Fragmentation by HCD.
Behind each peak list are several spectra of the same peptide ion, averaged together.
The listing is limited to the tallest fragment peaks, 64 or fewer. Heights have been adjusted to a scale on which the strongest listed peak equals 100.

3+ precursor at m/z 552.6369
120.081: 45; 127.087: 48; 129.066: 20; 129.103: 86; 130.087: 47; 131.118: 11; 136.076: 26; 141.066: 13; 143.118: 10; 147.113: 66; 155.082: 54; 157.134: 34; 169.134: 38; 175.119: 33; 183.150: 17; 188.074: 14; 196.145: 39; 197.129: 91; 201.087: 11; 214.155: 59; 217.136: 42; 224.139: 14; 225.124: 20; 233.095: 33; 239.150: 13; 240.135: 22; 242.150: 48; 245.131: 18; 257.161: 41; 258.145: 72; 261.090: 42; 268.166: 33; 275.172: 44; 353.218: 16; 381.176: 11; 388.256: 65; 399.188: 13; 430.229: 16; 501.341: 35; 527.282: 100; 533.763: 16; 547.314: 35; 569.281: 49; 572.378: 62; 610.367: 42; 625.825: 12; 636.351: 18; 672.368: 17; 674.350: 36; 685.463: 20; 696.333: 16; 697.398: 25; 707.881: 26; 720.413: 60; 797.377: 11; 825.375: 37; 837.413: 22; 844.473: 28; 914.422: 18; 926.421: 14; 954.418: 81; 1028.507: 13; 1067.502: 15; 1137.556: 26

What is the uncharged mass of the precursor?
That works out to 1654.889 Da: (m/z − 1.00728) × 3.

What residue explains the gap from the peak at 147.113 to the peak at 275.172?
The two peaks differ by 128.059; this matches glutamine (Q), residue mass 128.059.

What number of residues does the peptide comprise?
Residue count: 14.

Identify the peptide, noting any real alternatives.
QLAERDEELAILQK (confident)

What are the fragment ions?
129.103  y1-H2O
954.418  b8-NH3
258.145  y2-NH3
147.113  y1
388.256  y3
572.378  y5
214.155  a2
569.281  b10-H2O²⁺
242.150  b2
130.087  y1-NH3
275.172  y2
257.161  y2-H2O
825.375  b7-NH3
501.341  y4
707.881  y12²⁺
1137.556  b10-H2O
685.463  y6
225.124  b2-NH3
672.368  y11²⁺
533.763  b9-H2O²⁺
696.333  b6-NH3
1067.502  b9-NH3
224.139  b2-H2O
625.825  b11-H2O²⁺

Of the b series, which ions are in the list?
b2.

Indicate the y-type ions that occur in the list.
y1, y2, y3, y4, y5, y6, y11 and y12.

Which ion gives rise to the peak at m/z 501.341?
m/z 501.341 is labelled y4, which refers to the last 4 residues (ILQK), charge 1+.